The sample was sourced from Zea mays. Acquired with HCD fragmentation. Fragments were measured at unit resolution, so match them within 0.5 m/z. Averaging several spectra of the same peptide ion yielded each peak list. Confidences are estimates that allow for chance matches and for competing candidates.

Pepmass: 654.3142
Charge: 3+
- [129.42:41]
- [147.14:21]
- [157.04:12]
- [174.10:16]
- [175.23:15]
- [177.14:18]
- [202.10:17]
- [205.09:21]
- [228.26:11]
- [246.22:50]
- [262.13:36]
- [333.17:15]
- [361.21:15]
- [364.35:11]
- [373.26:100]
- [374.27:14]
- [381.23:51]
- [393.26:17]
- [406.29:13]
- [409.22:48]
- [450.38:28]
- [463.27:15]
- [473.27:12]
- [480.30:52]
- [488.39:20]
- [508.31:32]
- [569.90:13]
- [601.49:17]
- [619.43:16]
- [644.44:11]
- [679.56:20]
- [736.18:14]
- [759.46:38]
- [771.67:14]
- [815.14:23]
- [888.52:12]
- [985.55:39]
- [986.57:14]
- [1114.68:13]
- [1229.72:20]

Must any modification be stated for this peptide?
None.

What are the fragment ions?
ion	m/z
y3	373.26
b5 2+	246.22
y9	985.55
y7	759.46
y15 2+	815.14
y11	1229.72
y12 2+	679.56
y4	488.39
y5	601.49
b2	202.10
a2	174.10
a5	463.27
y1	175.23
b3	333.17
y3 isotope	374.27
y9 isotope	986.57
y13 2+	736.18
y14 2+	771.67
y10	1114.68
b5-H2O	473.27
y8	888.52

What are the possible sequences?
NSMSAIKDEPEGTIDPTR
How sure: 99%